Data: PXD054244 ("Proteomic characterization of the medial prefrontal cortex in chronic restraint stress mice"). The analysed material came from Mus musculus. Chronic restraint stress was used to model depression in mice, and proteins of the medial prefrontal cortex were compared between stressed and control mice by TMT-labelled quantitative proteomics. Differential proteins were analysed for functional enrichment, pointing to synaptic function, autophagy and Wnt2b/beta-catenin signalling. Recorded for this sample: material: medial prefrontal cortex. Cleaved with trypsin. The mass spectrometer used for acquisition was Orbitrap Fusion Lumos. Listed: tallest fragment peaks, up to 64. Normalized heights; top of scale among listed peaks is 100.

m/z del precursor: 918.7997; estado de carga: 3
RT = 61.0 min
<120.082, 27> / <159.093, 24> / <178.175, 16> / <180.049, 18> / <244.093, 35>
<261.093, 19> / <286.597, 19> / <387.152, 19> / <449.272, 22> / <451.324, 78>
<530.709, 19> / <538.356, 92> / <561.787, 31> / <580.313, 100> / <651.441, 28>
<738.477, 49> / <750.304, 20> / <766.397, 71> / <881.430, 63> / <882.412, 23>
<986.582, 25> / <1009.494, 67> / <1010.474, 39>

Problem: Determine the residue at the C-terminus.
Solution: K, lysine.

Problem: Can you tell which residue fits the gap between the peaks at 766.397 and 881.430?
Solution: gap=115.033; residue=aspartate (D); residue mass=115.027

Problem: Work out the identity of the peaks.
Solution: 120.08 (immonium F), 159.09 (immonium W), 244.09 (internal-DQ), 261.09 (internal-ME), 387.15 (internal-EDAA), 449.27 (b2), 451.32 (y1), 538.36 (y2), 580.31 (b3), 651.44 (y3), 738.48 (y4), 766.40 (b4), 881.43 (b5)

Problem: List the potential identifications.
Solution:
#1 (+304.21)-GSMWDQLEDAAMETFSLSK(+304.21) (99%)

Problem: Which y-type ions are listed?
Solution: y1, y2, y3 and y4.

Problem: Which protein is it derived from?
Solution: MAP kinase-activating death domain protein (Madd, Q80U28), residues 1290 to 1308.

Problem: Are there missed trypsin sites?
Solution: None were missed.

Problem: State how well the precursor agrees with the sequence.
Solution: Calculated m/z: 918.7919; error: +8.5 ppm.